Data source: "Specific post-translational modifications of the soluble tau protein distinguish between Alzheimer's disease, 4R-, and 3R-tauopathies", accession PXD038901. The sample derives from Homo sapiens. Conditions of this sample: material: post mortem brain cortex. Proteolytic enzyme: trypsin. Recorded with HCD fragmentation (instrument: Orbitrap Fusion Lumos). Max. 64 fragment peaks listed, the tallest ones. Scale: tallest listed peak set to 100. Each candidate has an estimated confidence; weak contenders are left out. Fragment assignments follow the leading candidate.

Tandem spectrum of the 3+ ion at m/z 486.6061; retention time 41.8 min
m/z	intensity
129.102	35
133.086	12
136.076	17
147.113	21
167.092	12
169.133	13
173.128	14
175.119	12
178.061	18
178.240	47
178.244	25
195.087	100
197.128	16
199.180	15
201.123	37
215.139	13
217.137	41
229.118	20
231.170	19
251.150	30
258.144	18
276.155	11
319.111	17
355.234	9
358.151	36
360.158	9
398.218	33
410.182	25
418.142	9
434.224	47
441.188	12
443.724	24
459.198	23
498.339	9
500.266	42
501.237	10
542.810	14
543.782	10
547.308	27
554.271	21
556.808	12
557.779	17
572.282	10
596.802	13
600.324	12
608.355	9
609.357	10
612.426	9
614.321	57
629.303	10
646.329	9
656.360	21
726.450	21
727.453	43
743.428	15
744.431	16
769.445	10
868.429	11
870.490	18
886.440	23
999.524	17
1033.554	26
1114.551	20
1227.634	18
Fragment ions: 231.170 y2; 195.087 b2; 358.151 b3; 459.198 b4; 572.282 b5; 629.303 b6; 886.440 b8; 443.724 b8^2; 999.524 b9; 500.266 b9^2; 556.808 b10^2; 1227.634 b11; 614.321 b11^2; 441.188 b4-H2O; 554.271 b5-H2O; 868.429 b8-H2O; 167.092 a2; 136.076 Y immonium
Proposed peptides:
  GHYTIGKEIIDLV (firm)
Modified residues: none | Monoisotopic mass: 1456.7926 Da | Precursor mass error: +2.7 ppm | Explained intensity: 35% | Backbone bonds with an ion: 9 of 12 | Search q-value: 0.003 | Stretches of unproven order: G1-H2, K7-E8, L12-V13